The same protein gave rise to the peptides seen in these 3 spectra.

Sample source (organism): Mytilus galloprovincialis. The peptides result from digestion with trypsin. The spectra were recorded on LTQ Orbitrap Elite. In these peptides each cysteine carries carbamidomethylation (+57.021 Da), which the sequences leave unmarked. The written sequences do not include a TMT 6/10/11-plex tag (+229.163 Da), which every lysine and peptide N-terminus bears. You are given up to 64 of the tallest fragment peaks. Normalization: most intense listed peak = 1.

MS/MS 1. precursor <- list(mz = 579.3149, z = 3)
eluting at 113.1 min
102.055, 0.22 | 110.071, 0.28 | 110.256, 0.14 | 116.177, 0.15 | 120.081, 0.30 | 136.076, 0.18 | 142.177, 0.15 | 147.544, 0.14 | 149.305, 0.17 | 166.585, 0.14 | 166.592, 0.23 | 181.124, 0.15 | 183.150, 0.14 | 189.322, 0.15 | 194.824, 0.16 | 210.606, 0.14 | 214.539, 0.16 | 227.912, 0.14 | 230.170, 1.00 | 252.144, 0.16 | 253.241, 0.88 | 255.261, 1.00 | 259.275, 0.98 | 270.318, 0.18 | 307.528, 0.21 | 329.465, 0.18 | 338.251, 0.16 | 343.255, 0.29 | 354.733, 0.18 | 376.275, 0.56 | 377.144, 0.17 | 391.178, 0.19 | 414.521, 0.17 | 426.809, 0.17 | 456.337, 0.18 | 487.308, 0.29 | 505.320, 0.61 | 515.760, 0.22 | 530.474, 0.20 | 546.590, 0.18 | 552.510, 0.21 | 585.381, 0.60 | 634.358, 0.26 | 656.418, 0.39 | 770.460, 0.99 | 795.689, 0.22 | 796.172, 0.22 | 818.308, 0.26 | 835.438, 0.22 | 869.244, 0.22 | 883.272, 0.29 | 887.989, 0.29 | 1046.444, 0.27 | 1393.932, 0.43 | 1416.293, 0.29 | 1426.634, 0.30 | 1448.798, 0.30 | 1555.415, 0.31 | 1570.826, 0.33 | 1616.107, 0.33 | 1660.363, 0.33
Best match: LLEANMSNEEK (almost certain, 99%)
Peak labels: imm(E) 102.055; cleaved tag 230.170; b1 343.255; y1 376.275; b2 456.337; y2-H2O 487.308; y2 505.320; b3 585.381; y3 634.358; b4 656.418; b5 770.460; y5 835.438

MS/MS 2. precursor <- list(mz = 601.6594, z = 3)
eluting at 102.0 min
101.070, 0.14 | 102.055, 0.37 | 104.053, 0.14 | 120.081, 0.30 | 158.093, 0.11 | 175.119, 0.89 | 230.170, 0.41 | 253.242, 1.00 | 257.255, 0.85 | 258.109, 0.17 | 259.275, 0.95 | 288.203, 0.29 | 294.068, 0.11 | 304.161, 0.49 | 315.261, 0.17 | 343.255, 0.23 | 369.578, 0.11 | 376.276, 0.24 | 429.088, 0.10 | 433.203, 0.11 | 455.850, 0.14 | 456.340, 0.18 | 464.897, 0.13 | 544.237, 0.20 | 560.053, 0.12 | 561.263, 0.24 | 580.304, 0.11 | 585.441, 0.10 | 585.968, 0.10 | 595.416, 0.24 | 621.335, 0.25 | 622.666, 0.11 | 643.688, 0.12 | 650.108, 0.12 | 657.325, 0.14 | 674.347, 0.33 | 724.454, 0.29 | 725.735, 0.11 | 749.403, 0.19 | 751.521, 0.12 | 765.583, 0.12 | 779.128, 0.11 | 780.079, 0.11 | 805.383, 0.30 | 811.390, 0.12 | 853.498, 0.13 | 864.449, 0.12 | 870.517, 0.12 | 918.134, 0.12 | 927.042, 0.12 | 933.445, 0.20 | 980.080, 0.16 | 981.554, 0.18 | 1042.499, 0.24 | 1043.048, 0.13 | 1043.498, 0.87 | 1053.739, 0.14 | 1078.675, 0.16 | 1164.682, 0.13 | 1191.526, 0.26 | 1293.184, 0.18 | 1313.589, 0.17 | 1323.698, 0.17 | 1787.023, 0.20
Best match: LIREEQMLQEER (almost certain, 99%)
Peak labels: imm(Q) 101.070; imm(E) 102.055; imm(M) 104.053; y1-NH3 158.093; y1 175.119; cleaved tag 230.170; y2 304.161; a1 315.261; b1 343.255; y3 433.203; b2 456.340; y4-NH3 544.237; y4 561.263; b3-NH3 595.416; y5-NH3 657.325; y5 674.347; b4-NH3 724.454; y6 805.383; b5-NH3 853.498; b5 870.517; y7 933.445; b6-NH3 981.554; y9 1191.526

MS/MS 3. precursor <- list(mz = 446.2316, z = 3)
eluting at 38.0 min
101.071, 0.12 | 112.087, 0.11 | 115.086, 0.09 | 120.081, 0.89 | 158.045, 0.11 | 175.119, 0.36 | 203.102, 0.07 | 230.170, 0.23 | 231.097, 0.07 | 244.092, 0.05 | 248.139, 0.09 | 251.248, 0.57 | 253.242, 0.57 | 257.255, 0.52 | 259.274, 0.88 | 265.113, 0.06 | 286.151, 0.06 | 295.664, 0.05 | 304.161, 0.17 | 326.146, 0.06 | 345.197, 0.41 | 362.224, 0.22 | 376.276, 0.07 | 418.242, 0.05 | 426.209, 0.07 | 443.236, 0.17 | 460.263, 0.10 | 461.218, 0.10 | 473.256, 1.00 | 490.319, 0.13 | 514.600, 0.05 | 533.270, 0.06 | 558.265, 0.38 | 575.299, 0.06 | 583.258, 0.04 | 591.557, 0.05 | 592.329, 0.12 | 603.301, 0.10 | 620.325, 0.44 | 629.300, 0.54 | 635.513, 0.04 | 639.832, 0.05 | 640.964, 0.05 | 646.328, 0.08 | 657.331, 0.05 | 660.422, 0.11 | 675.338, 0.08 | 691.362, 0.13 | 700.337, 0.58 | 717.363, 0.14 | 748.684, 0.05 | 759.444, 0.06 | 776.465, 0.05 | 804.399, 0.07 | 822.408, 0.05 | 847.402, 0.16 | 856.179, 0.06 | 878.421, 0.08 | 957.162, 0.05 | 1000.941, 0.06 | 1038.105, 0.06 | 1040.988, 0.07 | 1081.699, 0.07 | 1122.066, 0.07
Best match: DQFAADRER (almost certain, 99%)
Peak labels: imm(Q) 101.071; imm(R-NH3) 112.087; imm(F) 120.081; y1 175.119; cleaved tag 230.170; y2-H2O 286.151; y2 304.161; b1 345.197; y3-NH3 443.236; y3 460.263; b2 473.256; y4-NH3 558.265; a3 592.329; b3-NH3 603.301; b3 620.325; y5-NH3 629.300; y5 646.328; b4 691.362; y6-NH3 700.337; y6 717.363; y7-NH3 847.402

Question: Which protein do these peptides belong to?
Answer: Meiosis-specific nuclear structural protein 1 (MGAL_10B002829, A0A8B6FQY4).

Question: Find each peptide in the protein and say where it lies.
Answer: LLEANMSNEEK (38-48), LIREEQMLQEER (79-90), DQFAADRER (452-460).

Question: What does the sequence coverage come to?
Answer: Of 537 residues, they cover 32 (6%).